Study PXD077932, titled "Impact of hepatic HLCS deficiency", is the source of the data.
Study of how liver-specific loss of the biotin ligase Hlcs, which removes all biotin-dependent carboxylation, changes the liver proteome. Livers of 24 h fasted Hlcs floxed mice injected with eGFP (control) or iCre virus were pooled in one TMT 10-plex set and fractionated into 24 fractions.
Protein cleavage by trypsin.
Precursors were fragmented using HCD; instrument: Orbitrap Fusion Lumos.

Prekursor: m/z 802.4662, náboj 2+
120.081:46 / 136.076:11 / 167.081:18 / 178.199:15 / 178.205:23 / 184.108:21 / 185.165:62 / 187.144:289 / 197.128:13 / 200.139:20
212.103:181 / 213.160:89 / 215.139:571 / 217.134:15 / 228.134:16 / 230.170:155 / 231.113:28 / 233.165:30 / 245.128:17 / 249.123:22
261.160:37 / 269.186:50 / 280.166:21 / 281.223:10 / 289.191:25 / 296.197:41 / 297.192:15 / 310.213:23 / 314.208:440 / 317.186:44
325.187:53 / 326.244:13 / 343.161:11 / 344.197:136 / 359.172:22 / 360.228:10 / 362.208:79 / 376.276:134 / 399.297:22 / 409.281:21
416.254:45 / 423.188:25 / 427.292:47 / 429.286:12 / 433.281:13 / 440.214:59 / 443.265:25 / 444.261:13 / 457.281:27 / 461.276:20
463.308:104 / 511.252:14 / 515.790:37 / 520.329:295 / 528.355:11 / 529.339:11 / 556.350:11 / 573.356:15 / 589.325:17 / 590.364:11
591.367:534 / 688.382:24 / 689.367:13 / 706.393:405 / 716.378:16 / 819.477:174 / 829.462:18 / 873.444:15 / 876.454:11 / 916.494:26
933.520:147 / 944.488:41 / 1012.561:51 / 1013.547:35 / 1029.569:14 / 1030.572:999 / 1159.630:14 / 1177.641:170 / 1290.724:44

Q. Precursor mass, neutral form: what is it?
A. Subtract 1.00728 from the m/z and multiply the result by 2: 1602.918 Da.

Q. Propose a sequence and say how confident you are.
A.
1. TLVLFPNIDAGSK(tmt), 0.99

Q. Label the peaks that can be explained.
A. [(376.28, "y1"), (463.31, "y2"), (520.33, "y3"), (591.37, "y4"), (706.39, "y5"), (819.48, "y6"), (933.52, "y7"), (1030.57, "y8"), (515.79, "y8++"), (1177.64, "y9"), (589.33, "y9++"), (1290.72, "y10"), (215.14, "b2"), (314.21, "b3"), (427.29, "b4"), (573.36, "y4-H2O"), (688.38, "y5-H2O"), (689.37, "y5-NH3"), (916.49, "y7-NH3"), (1012.56, "y8-H2O"), (1159.63, "y9-H2O"), (197.13, "b2-H2O"), (296.20, "b3-H2O"), (409.28, "b4-H2O"), (556.35, "b5-H2O"), (187.14, "a2"), (399.30, "a4"), (184.11, "PN-CO internal"), (185.17, "LV-CO internal"), (200.14, "NI-CO internal"), (212.10, "PN internal"), (213.16, "LV internal"), (217.13, "FP-CO internal"), (228.13, "NI internal"), (233.17, "LF-CO internal"), (245.13, "FP internal"), (261.16, "LF internal"), (325.19, "PNI internal"), (326.24, "LVL internal"), (343.16, "NID internal"), (359.17, "FPN internal"), (360.23, "VLF internal"), (440.21, "PNID internal"), (457.28, "VLFP internal"), (511.25, "PNIDA internal"), (120.08, "F immonium"), (230.17, "intact tag")]